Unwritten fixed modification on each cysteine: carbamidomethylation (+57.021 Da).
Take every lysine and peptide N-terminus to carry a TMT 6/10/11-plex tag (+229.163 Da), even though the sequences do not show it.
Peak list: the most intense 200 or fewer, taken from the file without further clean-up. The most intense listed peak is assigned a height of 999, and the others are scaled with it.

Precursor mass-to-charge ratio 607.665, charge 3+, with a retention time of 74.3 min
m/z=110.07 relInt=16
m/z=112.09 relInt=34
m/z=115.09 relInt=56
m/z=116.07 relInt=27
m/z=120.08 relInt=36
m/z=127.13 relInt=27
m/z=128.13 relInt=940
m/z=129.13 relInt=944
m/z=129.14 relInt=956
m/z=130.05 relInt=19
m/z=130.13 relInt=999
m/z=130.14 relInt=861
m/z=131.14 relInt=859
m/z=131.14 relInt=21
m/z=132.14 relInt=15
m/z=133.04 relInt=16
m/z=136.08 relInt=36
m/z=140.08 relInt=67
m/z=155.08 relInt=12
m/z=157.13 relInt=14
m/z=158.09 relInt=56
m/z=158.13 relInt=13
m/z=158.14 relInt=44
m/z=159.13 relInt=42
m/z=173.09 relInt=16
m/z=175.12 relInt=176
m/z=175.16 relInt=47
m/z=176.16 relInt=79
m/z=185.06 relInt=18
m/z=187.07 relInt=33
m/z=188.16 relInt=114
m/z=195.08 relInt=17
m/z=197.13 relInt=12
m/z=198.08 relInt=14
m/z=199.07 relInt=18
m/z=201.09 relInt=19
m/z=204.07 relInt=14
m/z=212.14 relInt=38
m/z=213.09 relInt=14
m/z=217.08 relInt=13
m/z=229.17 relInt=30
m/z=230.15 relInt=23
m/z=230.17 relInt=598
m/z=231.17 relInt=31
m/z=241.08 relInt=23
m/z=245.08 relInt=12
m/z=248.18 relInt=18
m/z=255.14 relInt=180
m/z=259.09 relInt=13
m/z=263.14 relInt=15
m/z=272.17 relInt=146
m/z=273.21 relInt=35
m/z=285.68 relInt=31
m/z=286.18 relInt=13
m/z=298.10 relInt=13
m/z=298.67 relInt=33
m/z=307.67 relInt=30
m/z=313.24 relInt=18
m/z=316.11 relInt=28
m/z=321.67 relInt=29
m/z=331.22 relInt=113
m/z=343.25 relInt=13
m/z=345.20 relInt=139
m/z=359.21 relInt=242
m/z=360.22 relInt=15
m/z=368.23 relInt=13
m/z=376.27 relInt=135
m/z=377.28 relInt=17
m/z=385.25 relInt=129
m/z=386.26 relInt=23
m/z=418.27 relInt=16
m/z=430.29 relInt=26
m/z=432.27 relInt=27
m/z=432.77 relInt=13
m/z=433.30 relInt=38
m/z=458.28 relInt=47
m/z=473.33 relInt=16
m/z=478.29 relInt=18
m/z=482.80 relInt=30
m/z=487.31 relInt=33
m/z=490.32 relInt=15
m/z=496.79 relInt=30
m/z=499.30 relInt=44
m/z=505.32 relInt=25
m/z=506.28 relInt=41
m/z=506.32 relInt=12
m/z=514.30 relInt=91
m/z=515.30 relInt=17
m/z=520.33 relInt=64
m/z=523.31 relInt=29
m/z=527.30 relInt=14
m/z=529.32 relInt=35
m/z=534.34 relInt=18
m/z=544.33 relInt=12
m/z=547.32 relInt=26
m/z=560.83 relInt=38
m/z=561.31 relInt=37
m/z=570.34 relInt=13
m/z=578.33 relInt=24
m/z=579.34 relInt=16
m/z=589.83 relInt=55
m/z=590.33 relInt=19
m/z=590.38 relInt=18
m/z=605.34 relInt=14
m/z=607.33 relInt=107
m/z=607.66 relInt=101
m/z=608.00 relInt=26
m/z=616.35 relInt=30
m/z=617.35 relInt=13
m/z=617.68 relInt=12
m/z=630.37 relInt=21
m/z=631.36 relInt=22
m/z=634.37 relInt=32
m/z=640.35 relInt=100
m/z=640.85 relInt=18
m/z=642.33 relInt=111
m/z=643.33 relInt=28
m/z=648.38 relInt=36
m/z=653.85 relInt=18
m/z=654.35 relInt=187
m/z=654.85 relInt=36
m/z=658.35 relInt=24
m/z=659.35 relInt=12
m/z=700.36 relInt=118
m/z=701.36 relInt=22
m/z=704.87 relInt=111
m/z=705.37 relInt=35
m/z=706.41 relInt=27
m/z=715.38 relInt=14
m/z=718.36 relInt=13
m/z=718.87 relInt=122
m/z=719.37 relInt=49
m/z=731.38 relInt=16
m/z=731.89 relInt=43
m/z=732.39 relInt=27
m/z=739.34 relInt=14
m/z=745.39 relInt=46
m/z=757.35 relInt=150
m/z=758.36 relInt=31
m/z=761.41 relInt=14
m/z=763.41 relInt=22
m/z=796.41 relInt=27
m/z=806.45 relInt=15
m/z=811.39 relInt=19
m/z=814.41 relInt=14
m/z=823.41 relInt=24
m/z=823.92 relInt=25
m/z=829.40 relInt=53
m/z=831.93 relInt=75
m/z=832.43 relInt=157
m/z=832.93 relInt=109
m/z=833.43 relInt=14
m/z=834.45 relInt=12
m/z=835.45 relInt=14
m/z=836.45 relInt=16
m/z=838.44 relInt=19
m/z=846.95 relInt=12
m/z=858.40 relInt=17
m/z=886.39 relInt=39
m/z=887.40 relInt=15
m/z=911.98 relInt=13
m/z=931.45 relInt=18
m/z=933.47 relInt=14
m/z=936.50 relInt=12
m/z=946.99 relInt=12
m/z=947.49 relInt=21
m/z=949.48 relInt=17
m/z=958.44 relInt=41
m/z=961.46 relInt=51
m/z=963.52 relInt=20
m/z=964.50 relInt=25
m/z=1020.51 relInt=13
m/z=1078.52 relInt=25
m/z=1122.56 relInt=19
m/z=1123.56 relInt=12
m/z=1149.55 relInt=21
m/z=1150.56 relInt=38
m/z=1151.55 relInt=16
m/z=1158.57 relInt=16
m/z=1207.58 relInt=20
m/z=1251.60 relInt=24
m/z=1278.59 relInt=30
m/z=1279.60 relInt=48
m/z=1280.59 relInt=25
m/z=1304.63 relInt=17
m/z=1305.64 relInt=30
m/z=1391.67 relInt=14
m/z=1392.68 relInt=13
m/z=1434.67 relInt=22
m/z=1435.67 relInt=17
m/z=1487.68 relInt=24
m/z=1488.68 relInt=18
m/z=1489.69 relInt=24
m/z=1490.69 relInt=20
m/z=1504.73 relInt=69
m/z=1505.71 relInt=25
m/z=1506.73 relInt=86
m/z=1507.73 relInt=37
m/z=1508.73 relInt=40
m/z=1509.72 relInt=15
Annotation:
* 112.09 = immonium R-NH3
* 120.08 = immonium F
* 127.13 = reporter
* 128.13 = reporter
* 129.13 = reporter
* 129.14 = reporter
* 130.13 = reporter
* 130.14 = reporter
* 131.14 = reporter
* 131.14 = reporter
* 132.14 = reporter M+1
* 158.09 = y1-NH3
* 175.12 = y1
* 230.17 = cleaved tag
* 231.17 = cleaved tag M+1
* 255.14 = y2-NH3
* 272.17 = y2
* 298.10 = internal EEG-H2O
* 316.11 = internal EEG
* 331.22 = a1
* 359.21 = b1
* 360.22 = b1 M+1
* 368.23 = y3-NH3
* 385.25 = y3
* 386.26 = y3 M+1
* 432.27 = b3++
* 432.77 = b3++ M+1
* 478.29 = a2
* 496.79 = b4++
* 506.28 = b2
* 514.30 = y4
* 515.30 = y4 M+1
* 561.31 = b5++
* 589.83 = b6++
* 590.33 = b6++ M+1
* 607.66 = p+++
* 608.00 = p+++ M+1
* 616.35 = internal KEE
* 617.35 = internal KEE M+1
* 654.35 = b7++
* 654.85 = b7++ M+1
* 658.35 = y9++
* 700.36 = y6
* 701.36 = y6 M+1
* 718.87 = b8++
* 719.37 = b8++ M+1
* 731.89 = y10++
* 732.39 = y10++ M+1
* 811.39 = y7-H2O
* 829.40 = y7
* 958.44 = y8
Putative IDs: {"EFKEEGEEIPR": "99%"}
Calculated monoisotopic mass: 1819.9722 Da; Intensity explained: 65%; Bond coverage: 10 of 10; Source protein: Apoptotic chromatin condensation inducer in the nucleus (ACIN1, Q9UKV3); Residues: 303-313; Organism: Homo sapiens; Observed mass: 1819.973 Da; Order not shown by the fragments: none

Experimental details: Biological source: Homo sapiens. Proteins were proteolysed with trypsin. Spectrometer: Q Exactive.